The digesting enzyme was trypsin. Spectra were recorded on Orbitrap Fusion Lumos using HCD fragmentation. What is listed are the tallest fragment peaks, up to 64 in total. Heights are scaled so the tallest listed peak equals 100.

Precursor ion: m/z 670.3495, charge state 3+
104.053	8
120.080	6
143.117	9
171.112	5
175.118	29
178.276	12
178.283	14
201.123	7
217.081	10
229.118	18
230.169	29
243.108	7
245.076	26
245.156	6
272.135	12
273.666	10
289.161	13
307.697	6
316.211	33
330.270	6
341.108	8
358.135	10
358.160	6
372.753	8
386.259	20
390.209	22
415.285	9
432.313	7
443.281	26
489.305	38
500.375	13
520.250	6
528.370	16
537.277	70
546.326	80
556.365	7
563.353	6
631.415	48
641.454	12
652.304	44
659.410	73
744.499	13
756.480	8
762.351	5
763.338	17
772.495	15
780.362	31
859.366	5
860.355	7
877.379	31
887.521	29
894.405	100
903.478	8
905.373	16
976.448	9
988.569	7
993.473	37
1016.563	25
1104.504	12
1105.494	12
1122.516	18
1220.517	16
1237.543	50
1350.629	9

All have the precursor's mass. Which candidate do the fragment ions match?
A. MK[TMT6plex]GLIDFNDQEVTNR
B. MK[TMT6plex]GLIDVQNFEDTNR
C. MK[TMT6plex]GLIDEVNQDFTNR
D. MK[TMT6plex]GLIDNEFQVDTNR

Choice C, MK[TMT6plex]GLIDEVNQDFTNR. Matched b and y ions by option: 13 for A, 13 for B, 19 for C and 13 for D.

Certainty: confident
Peak annotations: immonium M (104.053), immonium F (120.080), internal GL-28 (143.117), internal GL (171.112), y1 (175.118), internal ID-28 (201.123), internal DE-28 (217.081), internal ID (229.118), tag ion (230.169), internal NQ (243.108), internal DE (245.076), b2^2 (245.156), y2-17 (272.135), b3^2 (273.666), y2 (289.161), internal NQD (358.135), internal IDE (358.160), y3 (390.209), internal K[TMT6plex]G (415.285), b2 (489.305), y4-17 (520.250), internal K[TMT6plex]GL (528.370), y4 (537.277), b3 (546.326), a4 (631.415), internal K[TMT6plex]GLI (641.454), y5 (652.304), b4 (659.410), a5 (744.499), y6-18 (762.351), y6-17 (763.338), b5 (772.495), y6 (780.362), y7-17 (877.379), b6 (887.521), y7 (894.405), y8-17 (976.448), a7 (988.569), y8 (993.473), b7 (1016.563), y9-18 (1104.504), y9-17 (1105.494), y9 (1122.516), y10-17 (1220.517), y10 (1237.543), y11 (1350.629)